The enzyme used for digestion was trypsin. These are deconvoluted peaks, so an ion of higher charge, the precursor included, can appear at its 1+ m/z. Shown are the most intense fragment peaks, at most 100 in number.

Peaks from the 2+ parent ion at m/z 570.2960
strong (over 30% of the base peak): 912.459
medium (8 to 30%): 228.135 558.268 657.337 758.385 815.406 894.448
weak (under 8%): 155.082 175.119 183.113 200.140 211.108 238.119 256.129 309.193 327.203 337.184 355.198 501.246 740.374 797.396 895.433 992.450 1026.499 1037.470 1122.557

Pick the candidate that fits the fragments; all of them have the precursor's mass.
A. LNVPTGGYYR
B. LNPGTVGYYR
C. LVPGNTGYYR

B. Matched b and y ion counts: 7 for A, 9 for B and 4 for C.

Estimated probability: 0.99
Explained peaks: 155.082 (PG internal) | 175.119 (y1) | 200.140 (a2) | 211.108 (b2-NH3) | 228.135 (b2) | 238.119 (PGT-H2O internal) | 256.129 (PGT internal) | 355.198 (PGTV internal) | 501.246 (y3) | 558.268 (y4) | 657.337 (y5) | 740.374 (y6-H2O) | 758.385 (y6) | 797.396 (y7-H2O) | 815.406 (y7) | 894.448 (y8-H2O) | 895.433 (y8-NH3) | 912.459 (y8) | 1026.499 (y9)